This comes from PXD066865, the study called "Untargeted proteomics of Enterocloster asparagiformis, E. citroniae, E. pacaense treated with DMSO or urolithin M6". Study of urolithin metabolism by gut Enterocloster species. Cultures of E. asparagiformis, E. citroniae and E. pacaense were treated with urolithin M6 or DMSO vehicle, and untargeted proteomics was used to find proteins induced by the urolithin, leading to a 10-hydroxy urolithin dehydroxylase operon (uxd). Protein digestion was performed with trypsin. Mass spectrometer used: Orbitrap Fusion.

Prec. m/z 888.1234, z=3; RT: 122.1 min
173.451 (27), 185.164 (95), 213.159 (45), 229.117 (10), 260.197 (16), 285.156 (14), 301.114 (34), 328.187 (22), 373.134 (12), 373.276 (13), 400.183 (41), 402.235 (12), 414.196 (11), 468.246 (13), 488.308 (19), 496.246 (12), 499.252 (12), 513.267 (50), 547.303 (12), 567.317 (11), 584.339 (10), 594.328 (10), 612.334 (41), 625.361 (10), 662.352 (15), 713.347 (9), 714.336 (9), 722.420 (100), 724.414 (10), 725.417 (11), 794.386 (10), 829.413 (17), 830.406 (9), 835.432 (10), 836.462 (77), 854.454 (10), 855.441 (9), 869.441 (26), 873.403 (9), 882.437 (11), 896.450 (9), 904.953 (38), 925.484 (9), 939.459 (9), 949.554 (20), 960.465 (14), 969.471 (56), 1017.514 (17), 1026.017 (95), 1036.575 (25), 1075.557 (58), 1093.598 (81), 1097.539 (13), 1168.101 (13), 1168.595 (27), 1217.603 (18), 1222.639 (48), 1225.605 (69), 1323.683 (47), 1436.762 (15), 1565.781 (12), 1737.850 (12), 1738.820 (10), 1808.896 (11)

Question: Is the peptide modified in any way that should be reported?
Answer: Negative.

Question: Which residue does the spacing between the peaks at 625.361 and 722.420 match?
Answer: A difference of 97.059 is observed; it matches proline (P), residue mass 97.053.

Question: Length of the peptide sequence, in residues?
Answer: It has 25 residues.

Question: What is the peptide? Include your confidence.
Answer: VLDGQVLEAGDELTEGSINPHDILK
Confidence in the match: 99%

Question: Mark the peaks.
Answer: 185.16 is a2; 213.16 is b2; 229.12 is LD internal; 260.20 is y2; 285.16 is GQV internal; 301.11 is DGQ internal; 328.19 is b3; 373.13 is EAGD internal; 373.28 is y3; 400.18 is DGQV internal; 414.20 is LDGQ internal; 488.31 is y4; 496.25 is b5-17; 513.27 is b5; 547.30 is y10^2; 584.34 is a6; 594.33 is b6-18; 612.33 is b6; 625.36 is y5; 662.35 is y12^2; 722.42 is y6; 725.42 is b7; 836.46 is y7; 854.45 is b8; 869.44 is y16^2; 882.44 is precursor-17^3; 896.45 is y17-17^2; 904.95 is y17^2; 925.48 is b9; 949.55 is y8; 960.47 is y18-18^2; 969.47 is y18^2; 1017.51 is y19-17^2; 1026.02 is y19^2; 1036.58 is y9; 1075.56 is y20^2; 1093.60 is y10; 1097.54 is b11; 1168.10 is y22^2; 1168.60 is y22^2+i; 1222.64 is y11; 1225.61 is y23^2; 1323.68 is y12; 1436.76 is y13; 1737.85 is y16; 1808.90 is y17

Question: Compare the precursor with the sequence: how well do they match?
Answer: Using the theoretical m/z of 888.1239, one obtains an error of -0.5 ppm.

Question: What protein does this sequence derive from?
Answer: DNA-directed RNA polymerase subunit beta' (rpoC, A0AA41K4W1, Enterocloster citroniae), residues 1004 to 1028; number of other genes with the same peptide: 1.

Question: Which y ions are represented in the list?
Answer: y2, y3, y4, y5, y6, y7, y8, y9, y10, y11, y12, y13, y16, y17, y18, y19, y20, y22 and y23.